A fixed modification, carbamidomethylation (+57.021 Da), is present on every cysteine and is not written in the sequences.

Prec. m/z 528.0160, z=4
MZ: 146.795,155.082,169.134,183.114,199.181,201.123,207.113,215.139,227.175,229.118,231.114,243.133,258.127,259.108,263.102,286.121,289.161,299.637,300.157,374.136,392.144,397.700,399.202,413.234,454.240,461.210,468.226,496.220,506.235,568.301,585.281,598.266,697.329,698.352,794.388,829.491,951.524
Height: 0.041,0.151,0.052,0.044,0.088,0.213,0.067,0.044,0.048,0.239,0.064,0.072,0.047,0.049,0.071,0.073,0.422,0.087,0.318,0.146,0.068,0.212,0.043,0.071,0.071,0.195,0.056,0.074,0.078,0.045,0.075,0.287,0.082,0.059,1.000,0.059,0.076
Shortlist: {"IDAIPGMIEFDIPVHGDNR": "confident, 99%"}
PTMs: none; Formula: C93H145N25O29S; Calculated mass: 2108.0361 Da; Error: -0.6 ppm; Share of listed intensity explained: 83%; Bond coverage: 11 of 18; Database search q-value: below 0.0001; Neutral mass: 2108.035 Da
Assignments:
PG internal 155.082
a2 201.123
IE-CO internal 215.139
b2 229.118
IE internal 243.133
FD internal 263.102
PGM internal 286.121
y2 289.161
y5^2 299.637
b3 300.157
EFD-H2O internal 374.136
EFD internal 392.144
y7^2 397.700
IPGM internal 399.202
b4 413.234
y8^2 454.240
y4 461.210
PVHGD internal 506.235
y10^2 585.281
y5 598.266
y6 697.329
b7 698.352
y7 794.388

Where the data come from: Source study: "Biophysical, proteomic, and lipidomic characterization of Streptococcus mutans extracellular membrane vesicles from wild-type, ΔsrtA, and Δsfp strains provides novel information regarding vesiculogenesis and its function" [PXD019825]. Origin (species): Streptococcus mutans serotype C. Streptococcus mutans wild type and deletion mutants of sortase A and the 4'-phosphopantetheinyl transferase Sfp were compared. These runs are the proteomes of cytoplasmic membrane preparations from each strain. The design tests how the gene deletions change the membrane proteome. Recorded for this sample: material: cytoplasmic membrane; medium: Terleckyj defined medium; genotype: srtA deletion. Enzymatic digestion was performed using trypsin. Instrument for these spectra: Q Exactive HF.